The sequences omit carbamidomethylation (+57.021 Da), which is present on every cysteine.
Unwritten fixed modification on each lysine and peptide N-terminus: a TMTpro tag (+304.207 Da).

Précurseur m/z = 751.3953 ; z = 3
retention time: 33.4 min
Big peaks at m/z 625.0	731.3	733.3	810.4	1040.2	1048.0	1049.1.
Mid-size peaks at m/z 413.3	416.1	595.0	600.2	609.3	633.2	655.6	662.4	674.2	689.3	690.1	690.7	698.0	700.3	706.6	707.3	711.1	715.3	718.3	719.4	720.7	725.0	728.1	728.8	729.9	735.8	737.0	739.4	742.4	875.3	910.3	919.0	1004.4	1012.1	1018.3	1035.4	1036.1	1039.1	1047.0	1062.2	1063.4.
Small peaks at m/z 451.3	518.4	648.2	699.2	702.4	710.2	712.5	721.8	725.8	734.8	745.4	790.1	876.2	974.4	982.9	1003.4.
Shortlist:
1. QAELEEGRPQHQEQLR [99%]
Modified residues: only the fixed ones | Error: +0.5 ppm | Intensity explained: 25% | From protein: Golgi integral membrane protein 4 (GOLIM4, O00461) | Protein's organism: Homo sapiens | Precursor neutral mass: 2251.164 Da | Order not shown by the fragments: Q1-E3, L4-E5, G7-R8, P9-E13, L15-R16
Matched peaks: y_3 416.1; y_8++ 518.4; b_8++ 609.3; y_10++ 625.0; b_3 633.2; y_11++ 689.3; a_4 718.3; y_13++ or y_6 810.4; b_5 or y_14++ 875.3; b_13++ 919.0; b_14++ 982.9; b_6 1004.4; y_8 1035.4

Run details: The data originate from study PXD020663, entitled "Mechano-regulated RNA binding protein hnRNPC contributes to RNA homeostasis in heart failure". Source organism: Homo sapiens. Digestion enzyme: trypsin. Spectra were acquired by CID fragmentation; the instrument was Orbitrap Fusion Lumos. MS2 resolution: low (0.5 m/z tolerance).